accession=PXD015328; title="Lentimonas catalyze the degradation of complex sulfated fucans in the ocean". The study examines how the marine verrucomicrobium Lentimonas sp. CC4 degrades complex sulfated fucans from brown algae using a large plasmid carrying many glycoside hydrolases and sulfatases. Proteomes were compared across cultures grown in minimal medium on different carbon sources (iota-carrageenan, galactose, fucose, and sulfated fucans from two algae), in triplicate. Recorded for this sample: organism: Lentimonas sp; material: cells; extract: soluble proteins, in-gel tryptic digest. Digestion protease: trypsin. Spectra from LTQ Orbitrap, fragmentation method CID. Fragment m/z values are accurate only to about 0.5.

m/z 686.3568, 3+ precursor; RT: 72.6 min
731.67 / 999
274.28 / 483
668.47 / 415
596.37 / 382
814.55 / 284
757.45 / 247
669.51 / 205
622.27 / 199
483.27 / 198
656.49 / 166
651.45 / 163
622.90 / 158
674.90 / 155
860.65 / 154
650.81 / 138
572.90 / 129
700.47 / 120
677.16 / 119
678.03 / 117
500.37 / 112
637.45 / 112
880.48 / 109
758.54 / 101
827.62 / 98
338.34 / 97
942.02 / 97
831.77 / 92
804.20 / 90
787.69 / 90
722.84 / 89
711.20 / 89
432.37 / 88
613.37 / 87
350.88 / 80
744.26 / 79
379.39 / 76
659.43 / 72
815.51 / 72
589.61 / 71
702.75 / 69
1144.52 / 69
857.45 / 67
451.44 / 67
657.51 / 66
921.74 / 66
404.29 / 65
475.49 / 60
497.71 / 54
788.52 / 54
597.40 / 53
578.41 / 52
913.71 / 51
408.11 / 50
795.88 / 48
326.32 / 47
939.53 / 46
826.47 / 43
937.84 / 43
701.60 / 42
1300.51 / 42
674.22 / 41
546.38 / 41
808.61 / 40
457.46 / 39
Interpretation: M[Oxidation]VDGVLLLTDAVGGPQAQTR
How sure: 0.85
Elemental formula: C87H149N25O30S | Precursor error: -6.7 ppm | Intensity explained: 28% | Backbone bonds with an ion: 8 of 19 | Observed mass: 2056.049 Da | Residues the ladder does not order: M1-L8, T9-A11, P15-Q16, Q18-T19
Annotation:
ion	m/z
y6++	350.88
y7++	379.39
y3+	404.29
y4+	475.49
b5-H2O+	500.37
b11++	572.90
b6-H2O+ or b12-H2O++	613.37
b12++	622.27
b13++	650.81
y6+	700.47
y6+ M+1	701.60
y7+	757.45
y7+ M+1	758.54
y8+	814.55
y8+ M+1	815.51
b17++	827.62
b8+	857.45
y9+	913.71
b19++	942.02
b11+	1144.52